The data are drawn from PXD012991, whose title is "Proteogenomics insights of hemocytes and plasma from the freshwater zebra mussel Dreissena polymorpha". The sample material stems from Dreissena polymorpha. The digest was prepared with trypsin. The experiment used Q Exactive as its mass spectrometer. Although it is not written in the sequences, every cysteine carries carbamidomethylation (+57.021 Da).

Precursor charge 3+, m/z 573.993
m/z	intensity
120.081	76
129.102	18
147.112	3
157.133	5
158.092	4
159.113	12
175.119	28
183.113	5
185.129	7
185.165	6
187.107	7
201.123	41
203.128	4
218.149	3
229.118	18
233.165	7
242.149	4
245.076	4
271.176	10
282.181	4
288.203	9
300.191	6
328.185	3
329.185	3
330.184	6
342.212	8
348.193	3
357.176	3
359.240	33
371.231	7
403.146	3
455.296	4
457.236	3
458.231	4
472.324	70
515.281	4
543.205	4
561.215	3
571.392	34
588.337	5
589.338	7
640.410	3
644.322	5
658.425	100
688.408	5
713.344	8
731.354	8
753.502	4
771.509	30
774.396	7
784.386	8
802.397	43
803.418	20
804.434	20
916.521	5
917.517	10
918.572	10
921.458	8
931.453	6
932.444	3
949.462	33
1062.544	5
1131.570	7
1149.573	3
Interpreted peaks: 175.119 (y1); 288.203 (y2); 359.240 (y3); 472.324 (y4); 571.392 (y5); 658.425 (y6); 771.509 (y7); 918.572 (y8); 515.281 (b5); 644.322 (b6); 731.354 (b7); 802.397 (b8); 949.462 (b9); 1062.544 (b10); 1149.573 (b11); 158.092 (y1-NH3); 271.176 (y2-NH3); 342.212 (y3-NH3); 455.296 (y4-NH3); 640.410 (y6-H2O); 753.502 (y7-H2O); 282.181 (b3-NH3); 713.344 (b7-H2O); 357.176 (b7-H2O²⁺); 784.386 (b8-H2O); 931.453 (b9-H2O); 932.444 (b9-NH3); 1131.570 (b11-H2O); 774.396 (a8); 157.133 (int LA-CO); 159.113 (int SV-CO); 183.113 (int LS-H2O); 185.129 (int LA); 187.107 (int SV); 201.123 (int LS); 245.076 (int DE); 300.191 (int LSV); 330.184 (int FLS-H2O); 348.193 (int FLS); 371.231 (int SVLA); 403.146 (int GTDE); 120.081 (immonium F)
Leading candidate: KLGTDESAFLSVLAIR
P(correct): 99%
Close rivals: none in contention
Chemical formula: C77H130N20O24; Share of listed intensity explained: 81%; Cleavages seen: 11 of 15; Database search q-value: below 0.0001; Organism: Dreissena polymorpha; Precursor neutral mass: 1718.957 Da